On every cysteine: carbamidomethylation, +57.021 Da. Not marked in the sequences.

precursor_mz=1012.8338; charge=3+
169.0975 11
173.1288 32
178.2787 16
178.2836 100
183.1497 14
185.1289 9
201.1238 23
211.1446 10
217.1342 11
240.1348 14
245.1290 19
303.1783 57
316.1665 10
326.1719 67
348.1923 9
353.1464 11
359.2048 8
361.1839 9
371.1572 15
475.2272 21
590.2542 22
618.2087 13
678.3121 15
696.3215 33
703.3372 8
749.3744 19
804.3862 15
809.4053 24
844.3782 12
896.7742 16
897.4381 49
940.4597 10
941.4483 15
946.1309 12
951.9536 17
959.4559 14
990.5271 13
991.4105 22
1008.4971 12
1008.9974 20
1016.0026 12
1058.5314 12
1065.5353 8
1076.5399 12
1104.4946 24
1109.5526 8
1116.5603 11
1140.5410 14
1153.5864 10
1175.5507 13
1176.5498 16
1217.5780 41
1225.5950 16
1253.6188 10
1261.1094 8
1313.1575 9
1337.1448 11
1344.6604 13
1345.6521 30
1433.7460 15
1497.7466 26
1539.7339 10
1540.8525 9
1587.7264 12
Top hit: SAFTDNKLLYEDAAPFLYM(ox)QDLIEGR
Probability correct: 60%
Alternatives: other, probability 40%
Fragment matches:
169.0975 11 unknown
173.1288 32 unknown
178.2787 16 unknown
178.2836 100 unknown
183.1497 14 unknown
185.1289 9 unknown
201.1238 23 unknown
211.1446 10 unknown
217.1342 11 unknown
240.1348 14 unknown
245.1290 19 unknown
303.1783 57 unknown
316.1665 10 unknown
326.1719 67 unknown
348.1923 9 unknown
353.1464 11 unknown
359.2048 8 unknown
361.1839 9 y3
371.1572 15 unknown
475.2272 21 unknown
590.2542 22 unknown
618.2087 13 unknown
678.3121 15 unknown
696.3215 33 unknown
703.3372 8 unknown
749.3744 19 y12²⁺
804.3862 15 unknown
809.4053 24 unknown
844.3782 12 unknown
896.7742 16 unknown
897.4381 49 unknown
940.4597 10 b17-NH3²⁺
941.4483 15 unknown
946.1309 12 unknown
951.9536 17 unknown
959.4559 14 y8-H2O
990.5271 13 b9
991.4105 22 unknown
1008.4971 12 unknown
1008.9974 20 unknown
1016.0026 12 unknown
1058.5314 12 unknown
1065.5353 8 unknown
1076.5399 12 y9-CH4SO
1104.4946 24 unknown
1109.5526 8 unknown
1116.5603 11 unknown
1140.5410 14 y9
1153.5864 10 b10
1175.5507 13 unknown
1176.5498 16 unknown
1217.5780 41 unknown
1225.5950 16 unknown
1253.6188 10 y10
1261.1094 8 unknown
1313.1575 9 unknown
1337.1448 11 unknown
1344.6604 13 unknown
1345.6521 30 unknown
1433.7460 15 y12-CH4SO
1497.7466 26 y12
1539.7339 10 b14
1540.8525 9 unknown
1587.7264 12 unknown

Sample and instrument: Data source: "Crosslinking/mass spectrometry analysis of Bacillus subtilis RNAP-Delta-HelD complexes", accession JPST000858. Sample details: organism: Bacillus subtilis; material: purified RNA polymerase complex; genotype: RNAP from helD and rpoE (delta) deletion strain; treatment: delta and HelD added; extract: SEC-enriched crosslinked peptides; fraction: SEC fraction 5. Digestion: trypsin. Data were collected on Orbitrap Fusion Lumos.